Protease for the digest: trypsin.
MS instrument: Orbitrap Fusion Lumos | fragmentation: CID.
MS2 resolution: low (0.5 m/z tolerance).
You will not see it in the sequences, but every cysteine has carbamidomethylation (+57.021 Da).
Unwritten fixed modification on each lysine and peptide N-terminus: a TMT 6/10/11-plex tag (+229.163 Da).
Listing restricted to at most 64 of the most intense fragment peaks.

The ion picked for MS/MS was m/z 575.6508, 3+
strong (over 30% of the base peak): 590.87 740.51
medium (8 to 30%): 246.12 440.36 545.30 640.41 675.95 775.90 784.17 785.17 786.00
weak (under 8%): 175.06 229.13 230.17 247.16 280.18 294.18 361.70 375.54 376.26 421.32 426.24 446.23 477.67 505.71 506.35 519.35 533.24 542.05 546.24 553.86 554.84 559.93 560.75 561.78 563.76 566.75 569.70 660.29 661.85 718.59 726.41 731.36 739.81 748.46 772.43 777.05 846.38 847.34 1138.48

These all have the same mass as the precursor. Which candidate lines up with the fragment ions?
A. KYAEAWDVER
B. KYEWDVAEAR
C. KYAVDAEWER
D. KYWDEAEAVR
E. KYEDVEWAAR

Chosen: B (KYEWDVAEAR). The number of matched b and y ions is 7 for A, 17 for B, 8 for C, 9 for D and 11 for E.

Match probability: 99%
Peaks accounted for: 175.06 y1, 229.13 y2-NH3, 246.12 y2, 440.36 b3 2+, 533.24 b4 2+, 545.30 y5, 546.24 y5 isotope, 590.87 b5 2+, 640.41 b6 2+, 660.29 y6, 675.95 b7 2+, 740.51 b8 2+, 775.90 b9 2+, 846.38 y7, 847.34 y7 isotope, 1138.48 y9